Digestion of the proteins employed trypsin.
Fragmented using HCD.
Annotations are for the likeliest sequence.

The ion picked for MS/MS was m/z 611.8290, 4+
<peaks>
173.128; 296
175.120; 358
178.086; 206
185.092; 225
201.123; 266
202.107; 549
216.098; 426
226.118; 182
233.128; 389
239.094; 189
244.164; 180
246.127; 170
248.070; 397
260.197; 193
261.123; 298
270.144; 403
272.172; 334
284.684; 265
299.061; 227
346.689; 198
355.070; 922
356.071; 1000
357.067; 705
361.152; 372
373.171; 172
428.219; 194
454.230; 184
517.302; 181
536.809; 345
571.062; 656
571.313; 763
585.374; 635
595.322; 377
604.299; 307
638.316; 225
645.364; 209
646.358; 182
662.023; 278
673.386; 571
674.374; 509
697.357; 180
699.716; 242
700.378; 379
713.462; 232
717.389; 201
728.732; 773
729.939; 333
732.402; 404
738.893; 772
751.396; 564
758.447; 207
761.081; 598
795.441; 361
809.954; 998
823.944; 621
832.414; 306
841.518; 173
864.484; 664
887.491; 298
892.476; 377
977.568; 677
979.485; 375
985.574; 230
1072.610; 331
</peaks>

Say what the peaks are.
175.120 = y1 +R | 272.172 = y2 +P | 585.374 = y5 +TVI | 713.462 = y6 +K | 841.518 = y8 +GA | 985.574 = y10 +GS | 1072.610 = y11 +S | 536.809 = y11 2+ | 674.374 = y14 2+ +GAF | 738.893 = y15 2+ +E | 795.441 = y16 2+ +I | 823.944 = y17 2+ +G | 892.476 = y18 2+ +H | 595.322 = y18 3+ | 662.023 = y20 3+ +SL | 699.716 = y21 3+ +L | 728.732 = y22 3+ +S | 761.081 = y23 3+ +P | 571.062 = y23 4+ | 261.123 = b2 +YP | 428.219 = b8 2+ | 604.299 = b12-H2O 2+ | 233.128 = a2 | 216.098 = int(SGA) | 571.313 = y23 4+ iso1

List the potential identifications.
- YPSLSLHGIEGAFSGSGAKTVIPR (0.99)
Probable co-eluting peptide: SC(cam)LLLQFTDK (2+), giving 248.070 = b2 | 361.152 = b3 | 638.316 = y5 | 751.396 = y6 | 864.484 = y7 | 977.568 = y8